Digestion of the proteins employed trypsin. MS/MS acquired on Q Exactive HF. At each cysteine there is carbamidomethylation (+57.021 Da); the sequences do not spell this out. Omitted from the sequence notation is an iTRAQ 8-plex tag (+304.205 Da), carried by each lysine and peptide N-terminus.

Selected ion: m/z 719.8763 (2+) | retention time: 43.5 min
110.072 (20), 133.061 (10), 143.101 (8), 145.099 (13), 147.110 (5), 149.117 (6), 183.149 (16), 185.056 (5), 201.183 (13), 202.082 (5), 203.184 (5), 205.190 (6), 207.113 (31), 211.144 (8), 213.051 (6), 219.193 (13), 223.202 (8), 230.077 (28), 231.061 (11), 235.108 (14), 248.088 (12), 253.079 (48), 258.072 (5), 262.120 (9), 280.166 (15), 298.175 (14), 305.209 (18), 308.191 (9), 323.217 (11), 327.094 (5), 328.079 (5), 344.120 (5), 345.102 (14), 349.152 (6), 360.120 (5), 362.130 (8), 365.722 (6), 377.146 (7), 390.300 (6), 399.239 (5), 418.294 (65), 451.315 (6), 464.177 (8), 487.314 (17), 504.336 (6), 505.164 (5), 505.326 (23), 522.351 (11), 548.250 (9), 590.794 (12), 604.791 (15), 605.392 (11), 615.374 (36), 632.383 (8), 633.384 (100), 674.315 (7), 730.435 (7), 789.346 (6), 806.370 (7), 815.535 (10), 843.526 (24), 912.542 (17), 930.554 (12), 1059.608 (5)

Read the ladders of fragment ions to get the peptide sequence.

Since the precursor at m/z 719.8763 has charge 2+, its neutral mass is 1437.738 Da.

The y series goes from the C-terminus, and its starting value is water plus a proton (19.018):
y1 133.061: +114.043 = N
y2 248.088: +115.027 = D
y3 362.130: +114.042 = N
y(n) 806.370: +444.240 = residues left unassigned
Last y ion to whole peptide (MH+): 632.38 = residues left unassigned

The b series is read from the N-terminus and starts from a proton (1.007):
b1 418.294: +417.287 = L/I with the terminal +304.21
b2 505.326: +87.032 = S
b3 633.384: +128.058 = Q
b4 730.435: +97.051 = P
b5 843.526: +113.091 = L/I
b6 930.554: +87.028 = S

Joining the ladders at b 930.554 and y 362.130: 147.07 = F

Spectrum assigned to LSQPLSFNDN (calc. 1437.741 Da). The mass differences alone cannot distinguish L from I.

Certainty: 0.99
Identified fragments: y(1)+ at 133.061, int(PL-CO) at 183.149, int(SF-CO) at 207.113, int(PL) at 211.144, y(2)-H2O+ at 230.077, y(2)-NH3+ at 231.061, int(SF) at 235.108, y(2)+ at 248.088, int(FN) at 262.120, int(PLS-H2O) at 280.166, int(PLS) at 298.175, y(3)-H2O+ at 344.120, y(3)-NH3+ at 345.102, int(SFN) at 349.152, y(3)+ at 362.130, int(FND) at 377.146, a(1)+ at 390.300, b(1)+ at 418.294, int(SFND) at 464.177, b(2)-H2O+ at 487.314, b(2)+ at 505.326, a(3)+ at 605.392, b(3)-H2O+ at 615.374, b(3)+ at 633.384, int(PLSFND) at 674.315, b(4)+ at 730.435, y(7)-NH3+ at 789.346, y(7)+ at 806.370, b(5)+ at 843.526, b(6)-H2O+ at 912.542, b(6)+ at 930.554, b(7)-H2O+ at 1059.608